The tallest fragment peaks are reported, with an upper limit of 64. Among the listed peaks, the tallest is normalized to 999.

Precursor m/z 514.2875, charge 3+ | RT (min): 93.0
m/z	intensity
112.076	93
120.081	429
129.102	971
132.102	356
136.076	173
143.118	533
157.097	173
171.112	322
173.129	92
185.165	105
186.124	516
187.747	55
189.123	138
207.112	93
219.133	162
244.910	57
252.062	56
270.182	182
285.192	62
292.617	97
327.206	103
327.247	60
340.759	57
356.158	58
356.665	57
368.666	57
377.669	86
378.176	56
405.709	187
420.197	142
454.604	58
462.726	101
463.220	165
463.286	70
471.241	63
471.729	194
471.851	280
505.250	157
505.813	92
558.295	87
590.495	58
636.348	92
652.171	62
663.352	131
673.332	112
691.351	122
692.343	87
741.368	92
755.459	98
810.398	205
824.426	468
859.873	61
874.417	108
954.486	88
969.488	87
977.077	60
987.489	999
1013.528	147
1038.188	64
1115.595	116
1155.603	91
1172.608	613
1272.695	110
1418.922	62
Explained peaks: y1 +L = 132.10; y2 +S = 219.13; y8 = 824.43; y9 +Y = 987.49; y10 +K = 1115.60; y10++ = 558.30; y11 +G = 1172.61; y12++ +V = 636.35; b2 +VG = 157.10; b3 +I = 270.18; y9-H2O = 969.49; a2 = 129.10; internal GI-CO = 143.12; internal GI = 171.11; internal GK = 186.12; internal VGK = 285.19; internal GIVG = 327.21; Y immonium = 136.08
Top hit: VGIVGKYGTRYGASL
Assignment confidence: 99%
Close rivals: none
Molecular formula: C70H113N19O20
Calculated monoisotopic mass: 1539.8409 Da
Precursor mass error: -0.2 ppm
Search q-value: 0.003
Neutral mass: 1539.841 Da
Residues the ladder does not order: V1-G2, G8-A13

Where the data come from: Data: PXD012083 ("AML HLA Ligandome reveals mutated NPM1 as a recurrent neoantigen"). Sampled organism(s): Homo sapiens. No digest: the peptides were measured without adding a protease. MS2 fragmentation method: HCD.